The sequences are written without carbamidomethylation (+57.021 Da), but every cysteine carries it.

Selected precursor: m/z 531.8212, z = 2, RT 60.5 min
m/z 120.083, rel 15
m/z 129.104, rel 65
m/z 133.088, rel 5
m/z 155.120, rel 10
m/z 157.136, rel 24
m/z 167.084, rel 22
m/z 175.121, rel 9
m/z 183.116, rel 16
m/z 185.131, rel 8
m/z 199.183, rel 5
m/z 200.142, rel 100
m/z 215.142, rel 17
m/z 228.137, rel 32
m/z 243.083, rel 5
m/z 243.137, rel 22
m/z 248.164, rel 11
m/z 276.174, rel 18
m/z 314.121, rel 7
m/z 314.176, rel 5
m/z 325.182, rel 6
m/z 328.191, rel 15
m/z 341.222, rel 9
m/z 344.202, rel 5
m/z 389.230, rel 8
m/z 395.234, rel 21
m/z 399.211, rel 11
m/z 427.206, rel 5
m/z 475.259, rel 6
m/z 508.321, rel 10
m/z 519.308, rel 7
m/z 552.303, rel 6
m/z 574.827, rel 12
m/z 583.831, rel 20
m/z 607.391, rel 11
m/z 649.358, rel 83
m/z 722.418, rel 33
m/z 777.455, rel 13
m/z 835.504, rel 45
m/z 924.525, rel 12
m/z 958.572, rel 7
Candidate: NLIDVIFTK
Probability: 0.99
Explained intensity: 50% | Bond coverage: 6 of 8 | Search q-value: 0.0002 | Measured neutral mass: 1061.628 Da | Order taken from the database: N1-L2, T8-K9
Identified fragments: y2 = 248.16, y3 = 395.23, y4 = 508.32, y5 = 607.39, y6 = 722.42, y7 = 835.50, b2 = 228.14, b3 = 341.22, y1-H2O = 129.10, a2 = 200.14, internal IDV = 328.19, internal DVIF = 475.26, immonium F = 120.08

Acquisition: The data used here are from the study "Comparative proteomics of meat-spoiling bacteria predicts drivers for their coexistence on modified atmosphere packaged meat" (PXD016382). Experimental condition: material: bacterial cells; medium: meat simulation medium; time: exponential growth phase. enzyme=trypsin. MS instrument: Q Exactive HF-X | fragmentation: HCD.